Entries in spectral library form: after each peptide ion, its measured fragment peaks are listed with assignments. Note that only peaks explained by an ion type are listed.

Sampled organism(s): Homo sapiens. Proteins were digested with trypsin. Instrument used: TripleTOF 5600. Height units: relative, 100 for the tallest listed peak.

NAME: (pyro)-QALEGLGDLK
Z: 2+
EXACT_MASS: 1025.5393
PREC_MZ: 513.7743
| peak_mz | relative abundance | annotation |
| :-: | :-: | :-: |
| 86.0951 | 64 | L/I immonium |
| 147.1113 | 22 | y1 |
| 260.1987 | 39 | y2 |
| 268.1688 | 32 | a3 |
| 296.1554 | 35 | b3 |
| 300.1538 | 25 | int(LEG) |
| 375.2303 | 22 | y3 |
| 432.2404 | 67 | y4 |
| 482.2195 | 26 | b5 |
| 602.3422 | 100 | y6 |
| 731.3890 | 60 | y7 |
Chance of being right: 99%